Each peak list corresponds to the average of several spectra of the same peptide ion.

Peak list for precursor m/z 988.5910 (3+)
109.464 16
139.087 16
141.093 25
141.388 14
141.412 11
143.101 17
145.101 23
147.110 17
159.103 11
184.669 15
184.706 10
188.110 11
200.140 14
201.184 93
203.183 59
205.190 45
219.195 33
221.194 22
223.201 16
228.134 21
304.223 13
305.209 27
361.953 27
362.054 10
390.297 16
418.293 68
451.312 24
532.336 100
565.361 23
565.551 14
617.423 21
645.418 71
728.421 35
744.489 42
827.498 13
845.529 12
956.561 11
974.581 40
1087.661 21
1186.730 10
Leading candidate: (+304.21)-INIVTEIVK(+304.21)EFELVYNK(+304.21) - very strong
Modifications: an iTRAQ 8-plex tag on the N-terminus, an iTRAQ 8-plex tag on K9 and an iTRAQ 8-plex tag on K17
Matched intensity: 52%
Bonds covered: 12 of 16
Protein: ATP synthase subunit delta, chloroplastic (ATPD, Q9SSS9)
Fragment annotation: 200.140 = int. NI-CO, 228.134 = int. NI, 305.209 = whole tag, 390.297 = a1, 418.293 = b1, 451.312 = y1, 532.336 = b2, 565.361 = y2, 617.423 = a3, 645.418 = b3, 728.421 = y3, 744.489 = b4, 827.498 = y4, 845.529 = b5, 956.561 = b6-H2O, 974.581 = b6, 1087.661 = b7, 1186.730 = b8

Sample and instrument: Material from Arabidopsis thaliana was analysed. Precursor fragmentation: HCD.